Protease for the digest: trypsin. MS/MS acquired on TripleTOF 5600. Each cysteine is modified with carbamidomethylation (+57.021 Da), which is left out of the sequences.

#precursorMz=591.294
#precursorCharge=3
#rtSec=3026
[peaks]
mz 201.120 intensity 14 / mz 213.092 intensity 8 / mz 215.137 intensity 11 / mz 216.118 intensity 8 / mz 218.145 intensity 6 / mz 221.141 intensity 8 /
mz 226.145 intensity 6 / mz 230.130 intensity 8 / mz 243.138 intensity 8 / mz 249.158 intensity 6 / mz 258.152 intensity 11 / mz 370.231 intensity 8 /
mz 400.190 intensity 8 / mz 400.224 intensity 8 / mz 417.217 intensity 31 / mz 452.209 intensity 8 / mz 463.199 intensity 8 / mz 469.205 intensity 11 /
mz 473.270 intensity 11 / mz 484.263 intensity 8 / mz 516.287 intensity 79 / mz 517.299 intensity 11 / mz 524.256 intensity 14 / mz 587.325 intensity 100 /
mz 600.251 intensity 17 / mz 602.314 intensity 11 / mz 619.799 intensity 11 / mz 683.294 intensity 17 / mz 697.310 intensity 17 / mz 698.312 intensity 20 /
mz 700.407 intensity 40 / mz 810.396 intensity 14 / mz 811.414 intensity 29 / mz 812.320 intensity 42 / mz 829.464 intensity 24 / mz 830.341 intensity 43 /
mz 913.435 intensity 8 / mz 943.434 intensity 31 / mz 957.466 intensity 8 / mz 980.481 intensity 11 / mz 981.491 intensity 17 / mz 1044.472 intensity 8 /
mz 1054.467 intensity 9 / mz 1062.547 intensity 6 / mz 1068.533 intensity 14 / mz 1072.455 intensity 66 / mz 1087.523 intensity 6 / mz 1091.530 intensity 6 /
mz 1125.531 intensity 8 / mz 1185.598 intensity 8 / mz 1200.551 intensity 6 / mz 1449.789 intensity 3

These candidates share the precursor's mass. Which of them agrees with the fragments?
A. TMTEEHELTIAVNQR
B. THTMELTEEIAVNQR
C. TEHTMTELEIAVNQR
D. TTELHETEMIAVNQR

C

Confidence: almost certain, 99%
Explained peaks: y3-NH3 (400.190) | y3 (417.217) | b8-H2O++ (463.199) | b4 (469.205) | y4 (516.287) | y5 (587.325) | b5 (600.251) | b11-H2O++ (619.799) | b6-H2O (683.294) | y6 (700.407) | b7-H2O (812.320) | y7 (829.464) | b7 (830.341) | b8 (943.434) | a9 (1044.472) | b9-H2O (1054.467) | b9 (1072.455)